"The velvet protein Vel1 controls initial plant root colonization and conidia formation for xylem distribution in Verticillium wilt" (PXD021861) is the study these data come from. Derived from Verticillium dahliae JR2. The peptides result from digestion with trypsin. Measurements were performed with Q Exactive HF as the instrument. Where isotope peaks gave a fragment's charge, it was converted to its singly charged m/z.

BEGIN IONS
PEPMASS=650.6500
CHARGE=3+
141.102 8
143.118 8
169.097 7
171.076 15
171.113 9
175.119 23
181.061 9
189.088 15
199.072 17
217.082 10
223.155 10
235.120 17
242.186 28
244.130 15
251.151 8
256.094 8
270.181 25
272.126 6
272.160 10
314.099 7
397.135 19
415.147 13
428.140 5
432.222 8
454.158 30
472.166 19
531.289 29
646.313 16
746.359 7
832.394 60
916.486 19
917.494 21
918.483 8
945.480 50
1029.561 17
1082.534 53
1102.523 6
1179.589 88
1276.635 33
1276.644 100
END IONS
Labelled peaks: 175.119 (y_1), 432.222 (y_4), 531.289 (y_5), 646.313 (y_6), 832.394 (y_7), 945.480 (y_8), 1082.534 (y_9), 1179.589 (y_10), 1276.644 (y_11), 217.082 (b_2), 199.072 (b_2-H2O), 314.099 (b_3-H2O), 415.147 (b_4-H2O), 472.166 (b_5-H2O), 189.088 (a_2), 141.102 (AP-CO internal), 143.118 (GL-CO internal), 169.097 (AP internal), 171.113 (GL internal), 223.155 (HL-CO internal), 235.120 (PH internal), 251.151 (HL internal), 272.160 (TGL internal), 746.359 (PPHLWD internal)
Top candidate: ESDTGLAPPHLWDVAADR (confidence 99%)
Elemental formula: C85H128N24O29 | Calculated monoisotopic mass: 1948.9279 Da | Bonds covered: 10 of 17 | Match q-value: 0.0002 | Protein: 26S proteasome regulatory subunit 7 homolog (BJF96_g4745, A0A2J8CVQ2) | Species: Verticillium dahliae | Residues the ladder does not order: E1-S2, D3-A7, A15-D17